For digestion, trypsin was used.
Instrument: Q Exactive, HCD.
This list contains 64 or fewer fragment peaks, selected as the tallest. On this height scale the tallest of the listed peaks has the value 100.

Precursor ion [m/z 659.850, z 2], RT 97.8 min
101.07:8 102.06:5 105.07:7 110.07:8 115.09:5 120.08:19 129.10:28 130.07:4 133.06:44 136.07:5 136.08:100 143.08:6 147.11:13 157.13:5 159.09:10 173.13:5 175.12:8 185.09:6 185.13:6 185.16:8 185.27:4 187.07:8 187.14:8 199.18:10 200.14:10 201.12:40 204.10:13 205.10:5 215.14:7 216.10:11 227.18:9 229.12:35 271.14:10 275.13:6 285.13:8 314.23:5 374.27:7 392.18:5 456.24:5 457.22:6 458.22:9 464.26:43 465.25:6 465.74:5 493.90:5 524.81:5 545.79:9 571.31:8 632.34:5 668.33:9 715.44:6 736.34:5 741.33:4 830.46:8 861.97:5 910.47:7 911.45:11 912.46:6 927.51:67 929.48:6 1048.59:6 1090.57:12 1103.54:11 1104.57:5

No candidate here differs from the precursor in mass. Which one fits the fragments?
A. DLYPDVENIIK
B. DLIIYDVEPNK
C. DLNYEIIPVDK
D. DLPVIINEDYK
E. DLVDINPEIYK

A, peptide DLYPDVENIIK. Count the b and y ions that match: 9 for A, 4 for B, 4 for C, 4 for D and 4 for E.

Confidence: 99%
Explained peaks: 102.06 immonium E; 129.10 y1-H2O; 136.08 immonium Y; 147.11 y1; 199.18 internal II-CO; 201.12 a2; 227.18 internal II; 229.12 b2; 392.18 b3; 464.26 y8^2; 545.79 y9^2; 668.33 internal PDVENI; 715.44 y6; 830.46 y7; 927.51 y8; 1090.57 y9